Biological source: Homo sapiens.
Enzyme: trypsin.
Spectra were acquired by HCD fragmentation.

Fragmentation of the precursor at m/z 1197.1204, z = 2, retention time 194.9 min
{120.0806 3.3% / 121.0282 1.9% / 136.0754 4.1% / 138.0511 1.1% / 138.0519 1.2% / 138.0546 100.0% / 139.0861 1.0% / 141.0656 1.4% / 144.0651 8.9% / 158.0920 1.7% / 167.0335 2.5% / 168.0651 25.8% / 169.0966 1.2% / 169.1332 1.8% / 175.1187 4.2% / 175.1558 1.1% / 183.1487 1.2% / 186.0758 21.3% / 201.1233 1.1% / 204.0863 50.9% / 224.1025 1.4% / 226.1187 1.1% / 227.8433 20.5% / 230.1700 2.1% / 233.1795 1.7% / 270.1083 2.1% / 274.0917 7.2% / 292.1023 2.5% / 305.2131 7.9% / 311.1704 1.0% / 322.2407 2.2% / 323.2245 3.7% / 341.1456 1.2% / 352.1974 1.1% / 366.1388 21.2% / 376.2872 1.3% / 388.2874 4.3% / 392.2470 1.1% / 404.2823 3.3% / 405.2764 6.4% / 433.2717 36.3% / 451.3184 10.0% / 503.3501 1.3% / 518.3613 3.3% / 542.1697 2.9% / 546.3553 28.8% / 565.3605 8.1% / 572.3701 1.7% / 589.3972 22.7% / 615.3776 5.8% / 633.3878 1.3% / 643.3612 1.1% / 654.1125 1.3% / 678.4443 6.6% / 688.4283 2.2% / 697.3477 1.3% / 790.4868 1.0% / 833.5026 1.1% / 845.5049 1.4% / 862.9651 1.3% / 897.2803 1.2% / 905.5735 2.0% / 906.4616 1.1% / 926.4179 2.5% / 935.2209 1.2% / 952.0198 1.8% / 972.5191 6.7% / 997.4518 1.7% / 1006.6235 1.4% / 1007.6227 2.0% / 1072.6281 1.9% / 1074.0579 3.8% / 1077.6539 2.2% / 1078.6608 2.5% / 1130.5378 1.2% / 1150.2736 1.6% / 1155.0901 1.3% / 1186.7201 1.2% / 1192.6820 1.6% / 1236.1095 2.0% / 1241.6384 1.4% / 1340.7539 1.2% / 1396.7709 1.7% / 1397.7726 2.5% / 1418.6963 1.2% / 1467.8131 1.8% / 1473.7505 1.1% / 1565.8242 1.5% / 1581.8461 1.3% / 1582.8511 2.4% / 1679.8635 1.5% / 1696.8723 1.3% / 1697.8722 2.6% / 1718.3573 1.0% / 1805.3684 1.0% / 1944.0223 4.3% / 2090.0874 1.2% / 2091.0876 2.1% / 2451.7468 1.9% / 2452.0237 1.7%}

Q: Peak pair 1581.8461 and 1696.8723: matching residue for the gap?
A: That is a gap of 115.0262, so it matches aspartate (D) (residue mass 115.0269).

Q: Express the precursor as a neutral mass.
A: It is 2392.226 Da, since (m/z − 1.00728) × 2 gives that value.

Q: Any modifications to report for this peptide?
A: Yes; a TMTpro tag on the N-terminus, trioxidation on C3 and a TMTpro tag on K16.

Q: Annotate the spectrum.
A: Imm-F at 120.08; tag ion at 305.21; a_1 at 405.28; b_1 at 433.27; y_1 at 451.32; a_2 at 518.36; b_2 at 546.36; y_2 at 565.36; y_3 at 678.44; b_3 at 697.35; y_5 at 905.57; b_5 at 926.42; b_6 at 997.45; y_6 at 1006.62; y_7 at 1077.65; y_7 13C at 1078.66; y_8 at 1192.68; y_10 at 1396.77; y_10 13C at 1397.77; y_11 at 1467.81; y_12 at 1581.85; y_12 13C at 1582.85; y_13-NH3 at 1679.86; y_13 at 1696.87

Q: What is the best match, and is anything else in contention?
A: {"(tmtpro)-QLC(triox)DNAGFDATNILNK(tmtpro)": "probable, 90%"}

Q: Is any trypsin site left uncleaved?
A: None present.